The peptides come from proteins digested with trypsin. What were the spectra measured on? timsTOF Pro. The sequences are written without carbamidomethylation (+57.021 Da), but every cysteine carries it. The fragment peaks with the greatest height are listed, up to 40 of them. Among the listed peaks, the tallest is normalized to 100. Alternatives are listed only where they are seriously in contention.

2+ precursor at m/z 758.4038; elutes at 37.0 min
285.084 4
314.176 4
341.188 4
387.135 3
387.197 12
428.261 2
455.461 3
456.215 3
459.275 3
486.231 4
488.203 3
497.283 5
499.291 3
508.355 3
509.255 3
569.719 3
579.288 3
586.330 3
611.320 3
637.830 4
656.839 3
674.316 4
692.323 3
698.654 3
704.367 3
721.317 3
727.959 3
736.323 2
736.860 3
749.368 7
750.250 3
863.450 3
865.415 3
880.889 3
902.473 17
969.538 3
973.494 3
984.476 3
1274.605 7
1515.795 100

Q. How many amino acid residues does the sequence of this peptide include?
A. 13 amino acid residues.

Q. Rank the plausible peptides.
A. KLWDAPTAFVPDR, 0.99

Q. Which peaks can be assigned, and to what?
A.
* 387.197 = y(3)
* 704.367 = y(6)
* 902.473 = y(8)
* 973.494 = y(9)
* 1274.605 = y(11)
* 428.261 = b(3)

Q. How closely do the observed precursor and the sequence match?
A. Since the calculated m/z is 758.4014, the error works out to +3.2 ppm.